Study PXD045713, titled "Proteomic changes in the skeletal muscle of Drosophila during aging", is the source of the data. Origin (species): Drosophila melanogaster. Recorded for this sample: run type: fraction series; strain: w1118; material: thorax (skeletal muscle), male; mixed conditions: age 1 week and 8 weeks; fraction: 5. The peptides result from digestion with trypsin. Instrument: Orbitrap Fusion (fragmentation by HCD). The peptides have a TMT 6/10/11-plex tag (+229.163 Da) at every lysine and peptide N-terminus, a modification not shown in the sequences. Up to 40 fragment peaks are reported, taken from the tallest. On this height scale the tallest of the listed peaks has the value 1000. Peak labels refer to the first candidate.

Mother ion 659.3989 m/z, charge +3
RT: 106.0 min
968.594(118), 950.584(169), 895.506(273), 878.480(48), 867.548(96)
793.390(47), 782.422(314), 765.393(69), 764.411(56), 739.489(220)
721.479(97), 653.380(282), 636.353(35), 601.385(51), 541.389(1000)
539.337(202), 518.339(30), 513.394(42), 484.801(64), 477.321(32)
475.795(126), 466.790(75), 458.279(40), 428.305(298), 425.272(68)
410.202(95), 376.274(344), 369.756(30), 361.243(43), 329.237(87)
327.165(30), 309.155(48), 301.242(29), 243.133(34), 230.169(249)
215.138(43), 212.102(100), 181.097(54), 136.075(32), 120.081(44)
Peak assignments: 376.274 y1 +K, 539.337 y2 +Y, 653.380 y3 +N, 782.422 y4 +E, 895.506 y5 +I, 329.237 b1 +V, 428.305 b2 +V, 541.389 b3 +I, 739.489 b5 +PT, 867.548 b6 +Q, 968.594 b7 +T, 636.353 y3-NH3, 764.411 y4-H2O, 765.393 y4-NH3, 878.480 y5-NH3, 721.479 b5-H2O, 950.584 b7-H2O, 301.242 a1, 513.394 a3, 215.138 TI internal, 243.133 IE internal, 309.155 PTQ-H2O internal, 327.165 PTQ internal, 136.075 Imm-Y, 230.169 whole tag
Proposed sequence: VVIPTQTIIENYK
Estimated confidence: firm
Other possibilities: none found
Modifications: only the fixed ones; Formula: C86[13C]8H156N18[15N]2O25; Share of listed intensity explained: 82%; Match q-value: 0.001; Organism: Drosophila melanogaster; Observed mass: 1975.175 Da; Residues whose order the peaks leave open: P4-T5